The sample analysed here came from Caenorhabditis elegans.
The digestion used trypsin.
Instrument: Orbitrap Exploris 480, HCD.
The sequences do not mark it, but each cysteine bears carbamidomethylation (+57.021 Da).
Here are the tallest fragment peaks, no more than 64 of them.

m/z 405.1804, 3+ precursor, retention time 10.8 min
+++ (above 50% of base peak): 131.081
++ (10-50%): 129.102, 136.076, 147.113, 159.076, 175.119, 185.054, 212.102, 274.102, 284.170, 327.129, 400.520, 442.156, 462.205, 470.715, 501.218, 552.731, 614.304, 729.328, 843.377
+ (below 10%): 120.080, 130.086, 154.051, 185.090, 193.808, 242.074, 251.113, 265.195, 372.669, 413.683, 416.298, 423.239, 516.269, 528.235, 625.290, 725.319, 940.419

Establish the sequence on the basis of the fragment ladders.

Precursor neutral mass is 1212.519 Da (m/z 405.1804, charge state 3+).

The y series is read from the C-terminus and starts from water plus a proton (19.018):
y1 147.113: +128.095 = K
y2 284.170: +137.057 = H
y4 501.218: +217.048 = maybe C(+57.02) + G; order not shown
y5 614.304: +113.086 = L/I
y6 729.328: +115.024 = D
y7 843.377: +114.049 = N
y8 940.419: +97.042 = P
How far from the last y ion to MH+? 273.11 = maybe C(+57.02) + L/I, or S + W; order not shown

b series, reading in from the N-terminus, initial value a proton (1.007):
b2 159.076: +158.069 = maybe A + S, or G + T; order not shown
b3 274.102: +115.026 = D

Reading, N- to C-terminus: [158.069 Da]DPNDL[217.048 Da]HK (unresolved stretches are given as masses). Read L as L or I.

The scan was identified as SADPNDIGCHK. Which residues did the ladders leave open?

158.069 = SA (calculated 158.069)
217.048 = GC[Carbamidomethyl] (calculated 217.052)
Peptide mass: 1212.519 Da (calculated).

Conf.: very high, 99%
Peaks accounted for:
y1-H2O: 129.102
y1-NH3: 130.086
a2: 131.081
y1: 147.113
b2: 159.076
internal PN: 212.102
y4(2+): 251.113
b3: 274.102
y2: 284.170
internal DPN: 327.129
y7-NH3(2+): 413.683
internal DPND: 442.156
y8-NH3(2+): 462.205
y8(2+): 470.715
y4: 501.218
y9(2+): 528.235
y5: 614.304
y6: 729.328
y7: 843.377
y8: 940.419